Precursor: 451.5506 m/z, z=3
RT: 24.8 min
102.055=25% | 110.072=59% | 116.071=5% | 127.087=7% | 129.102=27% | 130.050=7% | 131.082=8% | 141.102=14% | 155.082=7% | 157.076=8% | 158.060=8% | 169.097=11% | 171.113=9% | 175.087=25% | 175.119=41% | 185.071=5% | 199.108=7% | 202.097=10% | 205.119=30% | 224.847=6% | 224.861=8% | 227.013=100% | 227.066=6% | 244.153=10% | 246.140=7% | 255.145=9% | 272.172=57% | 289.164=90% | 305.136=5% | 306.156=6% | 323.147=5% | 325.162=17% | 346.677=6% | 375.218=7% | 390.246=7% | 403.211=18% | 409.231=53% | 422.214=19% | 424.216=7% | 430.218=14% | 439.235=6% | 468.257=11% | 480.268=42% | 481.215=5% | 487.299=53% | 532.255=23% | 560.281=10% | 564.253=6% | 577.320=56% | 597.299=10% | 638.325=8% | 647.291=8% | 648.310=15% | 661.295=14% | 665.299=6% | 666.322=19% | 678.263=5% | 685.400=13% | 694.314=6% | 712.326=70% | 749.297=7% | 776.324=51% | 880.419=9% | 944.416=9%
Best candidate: RM[Oxidation]VEEDPAHPR
Confidence in the match: confident, 99%
Mods: oxidation on M2; Elemental formula: C55H89N19O19S; Calculated monoisotopic mass: 1351.6303 Da; Mass error: -0.2 ppm; Intensity explained: 60%; Bond coverage: 8 of 10; Precursor neutral mass: 1351.630 Da; Order taken from the database: R1-V3
Fragment ions: [(175.119, "y1"), (272.172, "y2"), (409.231, "y3"), (205.119, "y3++"), (480.268, "y4"), (577.320, "y5"), (289.164, "y5++"), (346.677, "y6++"), (403.211, "b3"), (532.255, "b4"), (661.295, "b5"), (776.324, "b6"), (944.416, "b8"), (255.145, "y2-NH3"), (468.257, "b4-CH4SO"), (597.299, "b5-CH4SO"), (712.326, "b6-CH4SO"), (880.419, "b8-CH4SO"), (375.218, "a3"), (430.218, "parent-CH4SO+++"), (141.102, "int. PA-CO"), (169.097, "int. PA"), (306.156, "int. PAH"), (102.055, "imm. E"), (110.072, "imm. H")]

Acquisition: Peptides were generated by digestion with trypsin. Acquisition details: instrument Q Exactive HF, fragmentation HCD.